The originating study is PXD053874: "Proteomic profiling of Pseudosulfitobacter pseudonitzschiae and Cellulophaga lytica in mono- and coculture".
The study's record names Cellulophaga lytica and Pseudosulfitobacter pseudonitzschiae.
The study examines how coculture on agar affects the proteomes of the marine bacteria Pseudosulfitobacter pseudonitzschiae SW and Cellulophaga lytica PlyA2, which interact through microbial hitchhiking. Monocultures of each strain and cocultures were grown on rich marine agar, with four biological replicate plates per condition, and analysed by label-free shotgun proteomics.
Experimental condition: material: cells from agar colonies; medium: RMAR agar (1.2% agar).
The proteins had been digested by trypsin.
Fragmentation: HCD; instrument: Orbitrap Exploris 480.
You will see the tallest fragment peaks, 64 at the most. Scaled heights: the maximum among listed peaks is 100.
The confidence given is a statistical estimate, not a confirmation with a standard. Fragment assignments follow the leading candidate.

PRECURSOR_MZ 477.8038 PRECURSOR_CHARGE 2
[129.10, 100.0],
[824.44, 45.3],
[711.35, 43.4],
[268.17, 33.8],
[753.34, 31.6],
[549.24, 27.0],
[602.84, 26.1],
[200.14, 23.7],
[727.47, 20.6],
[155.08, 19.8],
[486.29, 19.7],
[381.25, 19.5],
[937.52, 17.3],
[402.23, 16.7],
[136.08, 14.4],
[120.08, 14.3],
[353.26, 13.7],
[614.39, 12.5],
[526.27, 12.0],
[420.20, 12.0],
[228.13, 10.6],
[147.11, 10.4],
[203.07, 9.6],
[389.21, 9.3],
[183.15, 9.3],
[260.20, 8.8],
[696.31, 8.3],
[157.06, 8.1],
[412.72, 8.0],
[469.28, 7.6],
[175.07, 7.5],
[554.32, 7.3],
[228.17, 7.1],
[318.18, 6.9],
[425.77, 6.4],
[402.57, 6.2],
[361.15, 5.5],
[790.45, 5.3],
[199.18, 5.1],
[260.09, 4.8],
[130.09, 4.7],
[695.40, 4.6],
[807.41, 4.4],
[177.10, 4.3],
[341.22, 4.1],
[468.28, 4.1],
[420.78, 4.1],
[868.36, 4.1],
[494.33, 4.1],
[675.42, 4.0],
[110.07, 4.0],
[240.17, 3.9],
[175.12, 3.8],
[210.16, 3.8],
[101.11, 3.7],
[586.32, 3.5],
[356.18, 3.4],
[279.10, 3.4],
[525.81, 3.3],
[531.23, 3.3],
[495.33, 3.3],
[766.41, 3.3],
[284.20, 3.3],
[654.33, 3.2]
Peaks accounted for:
m/z 147.11: y(1) +K
m/z 260.20: y(2) +L
m/z 486.29: y(4) +PE
m/z 614.39: y(5) +K
m/z 727.47: y(6) +I
m/z 420.78: y(7) 2+ +L
m/z 228.13: b(2) +NL
m/z 341.22: b(3) +I
m/z 129.10: y(1)-H2O
m/z 130.09: y(1)-NH3
m/z 468.28: y(4)-H2O
m/z 200.14: a(2)
m/z 101.11: imm. K
Candidates:
1. NLIKPELK [very high]
Modifications: none
Monoisotopic mass: 953.5910 Da
Error: +2.2 ppm
Explained intensity: 30%
From protein: Response regulator receiver protein (Celly_2971, F0RCQ6)
Taxon: Cellulophaga lytica
Precursor neutral mass: 953.593 Da
Probable co-eluting peptide: KVPGLIIGQHAGGGK, 3+, precursor 477.95. Ions: b(2) 228.17, y(4) 318.18, y(5) 389.21, b(5) 495.33, y(6) 526.27, y(7) 654.33, y(8) 711.35, y(9) 824.44, y(10) 937.52